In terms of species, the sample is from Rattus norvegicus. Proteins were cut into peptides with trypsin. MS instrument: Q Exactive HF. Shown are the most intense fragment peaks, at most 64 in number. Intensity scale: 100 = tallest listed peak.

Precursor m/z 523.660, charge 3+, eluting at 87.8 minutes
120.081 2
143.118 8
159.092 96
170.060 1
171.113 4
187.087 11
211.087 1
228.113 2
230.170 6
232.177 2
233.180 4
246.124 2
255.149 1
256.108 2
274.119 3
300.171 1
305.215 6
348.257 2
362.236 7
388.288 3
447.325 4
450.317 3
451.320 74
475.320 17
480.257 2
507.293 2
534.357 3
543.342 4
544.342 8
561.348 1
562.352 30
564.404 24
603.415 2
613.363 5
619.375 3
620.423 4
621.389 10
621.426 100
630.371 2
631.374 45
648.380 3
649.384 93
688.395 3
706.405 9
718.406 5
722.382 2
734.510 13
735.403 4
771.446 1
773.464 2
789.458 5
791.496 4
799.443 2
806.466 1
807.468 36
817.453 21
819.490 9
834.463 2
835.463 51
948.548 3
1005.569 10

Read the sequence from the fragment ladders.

Precursor m/z 523.660, charge 3+, neutral mass 1567.958 Da.

With water plus a proton (19.018) as the starting point, the y ladder from the C-terminus reads:
y1 451.320: +432.302 = K(+304.21)
y2 564.404: +113.084 = L/I
y3 621.426: +57.022 = G
y4 734.510: +113.084 = L/I
Mass difference, last y ion to MH+: 834.46 = an open gap

b ladder (N-terminus first), start = proton (1.007):
b1 362.236: +361.229 = G with the terminal +304.21
b2 475.320: +113.084 = L/I
b3 562.352: +87.032 = S
b4 649.384: +87.032 = S
b5 835.463: +186.079 = W
b6 948.548: +113.085 = L/I
b7 1005.569: +57.021 = G
Step from the last b ion to MH+ less water: 545.39 = a gap that may be K(+304.21) + L/I (this step gives no order)

Answer: the peptide is (tmtpro)-GLSSWLGLK(tmtpro), with calculated mass 1567.958 Da. The masses do not tell L from I, so that choice is not read from the ladders.

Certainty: 99%
Annotated peaks:
* 451.320 = y1
* 564.404 = y2
* 621.426 = y3
* 734.510 = y4
* 362.236 = b1
* 475.320 = b2
* 562.352 = b3
* 649.384 = b4
* 835.463 = b5
* 948.548 = b6
* 1005.569 = b7
* 603.415 = y3-H2O
* 544.342 = b3-H2O
* 631.374 = b4-H2O
* 817.453 = b5-H2O
* 447.325 = a2
* 534.357 = a3
* 621.389 = a4
* 807.468 = a5
* 143.118 = int(LG-CO)
* 171.113 = int(LG)
* 246.124 = int(SW-CO)
* 256.108 = int(SW-H2O)
* 274.119 = int(SW)
* 300.171 = int(WL)
* 159.092 = W immonium
* 305.215 = cleaved tag